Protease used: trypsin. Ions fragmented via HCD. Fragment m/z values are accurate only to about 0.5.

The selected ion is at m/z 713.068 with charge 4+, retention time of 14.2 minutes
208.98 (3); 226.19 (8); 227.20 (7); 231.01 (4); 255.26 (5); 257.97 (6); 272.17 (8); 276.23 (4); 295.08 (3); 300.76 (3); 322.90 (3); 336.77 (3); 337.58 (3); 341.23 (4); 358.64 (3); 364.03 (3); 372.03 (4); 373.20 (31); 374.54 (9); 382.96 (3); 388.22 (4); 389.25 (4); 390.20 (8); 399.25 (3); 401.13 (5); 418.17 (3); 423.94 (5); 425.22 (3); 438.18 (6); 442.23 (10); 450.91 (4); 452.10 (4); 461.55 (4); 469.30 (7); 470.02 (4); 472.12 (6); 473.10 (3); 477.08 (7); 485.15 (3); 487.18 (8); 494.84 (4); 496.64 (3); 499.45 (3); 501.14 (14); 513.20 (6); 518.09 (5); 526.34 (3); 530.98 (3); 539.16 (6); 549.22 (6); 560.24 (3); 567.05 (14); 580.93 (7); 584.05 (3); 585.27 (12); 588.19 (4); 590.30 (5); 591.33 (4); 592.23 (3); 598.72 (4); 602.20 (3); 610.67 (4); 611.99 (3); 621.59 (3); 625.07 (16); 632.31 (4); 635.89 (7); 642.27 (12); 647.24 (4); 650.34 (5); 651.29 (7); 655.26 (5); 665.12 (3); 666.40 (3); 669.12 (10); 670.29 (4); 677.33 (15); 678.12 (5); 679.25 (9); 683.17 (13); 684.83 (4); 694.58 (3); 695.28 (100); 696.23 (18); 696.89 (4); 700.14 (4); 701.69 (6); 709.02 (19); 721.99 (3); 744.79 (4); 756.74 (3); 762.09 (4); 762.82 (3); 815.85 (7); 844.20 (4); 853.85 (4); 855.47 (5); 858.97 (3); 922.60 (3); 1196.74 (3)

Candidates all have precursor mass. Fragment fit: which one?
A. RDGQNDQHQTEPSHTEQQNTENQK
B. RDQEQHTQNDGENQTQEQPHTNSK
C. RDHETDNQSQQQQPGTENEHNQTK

Option A: RDGQNDQHQTEPSHTEQQNTENQK. How many b and y ions does each candidate match? 16 for A, 7 for B and 5 for C.

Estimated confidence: 99%
Fragment ions:
389.25 → y3
272.17 → b2
501.14 → y4-NH3
669.12 → b6-NH3
585.27 → y15-H2O(3+) or y15-NH3(3+)
679.25 → y11(2+) or y17(3+)
695.28 → b12-H2O(2+) or b12-NH3(2+)
670.29 → b6-NH3 13C